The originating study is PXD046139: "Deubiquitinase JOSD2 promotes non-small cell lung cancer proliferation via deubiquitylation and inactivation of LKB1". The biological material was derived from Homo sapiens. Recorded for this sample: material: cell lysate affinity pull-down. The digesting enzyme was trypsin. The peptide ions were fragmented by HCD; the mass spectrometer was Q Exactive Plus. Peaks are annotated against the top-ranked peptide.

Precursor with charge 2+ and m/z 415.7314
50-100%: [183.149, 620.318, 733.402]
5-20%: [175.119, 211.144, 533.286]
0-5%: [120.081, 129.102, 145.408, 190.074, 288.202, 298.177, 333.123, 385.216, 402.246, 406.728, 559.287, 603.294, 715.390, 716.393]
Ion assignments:
  175.119 y1
  288.202 y2
  402.246 y3
  533.286 y4
  620.318 y5
  733.402 y6
  211.144 b2
  298.177 b3
  385.216 y3-NH3
  603.294 y5-NH3
  715.390 y6-H2O
  183.149 a2
  406.728 prec-H2O^2+
  333.123 internal SMN
Best candidate: PLSMNLR (0.99)
Elemental formula: C35H63N11O10S
Calculated mass: 829.4480 Da
Mass error: +0.3 ppm
Intensity explained: 96%
Bonds covered: 6 of 6
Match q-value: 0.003
Protein match: Serine/threonine-protein kinase PRP4 homolog (PRP4K, Q13523)
Protein's organism: Homo sapiens
Termini: one end was not made by the enzyme
Order not shown by the fragments: none